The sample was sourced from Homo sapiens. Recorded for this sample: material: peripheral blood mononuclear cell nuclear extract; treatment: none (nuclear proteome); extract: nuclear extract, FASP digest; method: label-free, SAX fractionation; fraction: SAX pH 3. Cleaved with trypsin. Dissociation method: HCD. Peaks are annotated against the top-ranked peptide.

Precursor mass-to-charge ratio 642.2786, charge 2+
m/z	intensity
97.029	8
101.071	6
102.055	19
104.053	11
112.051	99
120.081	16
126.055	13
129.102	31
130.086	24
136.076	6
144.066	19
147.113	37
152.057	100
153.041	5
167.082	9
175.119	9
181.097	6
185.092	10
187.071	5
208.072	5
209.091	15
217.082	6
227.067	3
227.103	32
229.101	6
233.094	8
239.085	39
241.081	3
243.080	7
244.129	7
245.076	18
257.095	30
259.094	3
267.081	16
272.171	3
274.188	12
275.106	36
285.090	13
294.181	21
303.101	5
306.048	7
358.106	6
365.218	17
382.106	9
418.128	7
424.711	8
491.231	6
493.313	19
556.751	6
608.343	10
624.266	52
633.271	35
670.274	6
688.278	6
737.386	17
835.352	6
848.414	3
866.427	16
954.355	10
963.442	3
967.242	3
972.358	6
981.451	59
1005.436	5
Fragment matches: 102.06 = Imm-E, 104.05 = Imm-M, 120.08 = Imm-F, 129.10 = y(1)-H2O, 130.09 = y(1)-NH3, 144.07 = a(1), 147.11 = y(1), 275.11 = a(2), 285.09 = b(2)-H2O, 294.18 = y(2), 303.10 = b(2), 365.22 = y(3), 418.13 = b(3), 424.71 = y(7)-H2O^2+, 491.23 = y(8)^2+, 493.31 = y(4), 556.75 = y(9)^2+, 608.34 = y(5), 633.27 = prec-H2O^2+, 737.39 = y(6), 848.41 = y(7)-H2O, 866.43 = y(7), 963.44 = y(8)-H2O, 972.36 = b(8)-H2O, 981.45 = y(8)
Assignment: [+42.0106]-EMDEEDKAFK (0.99)
Matched intensity: 43%
Bonds covered: 9 of 9
Residues the ladder does not order: none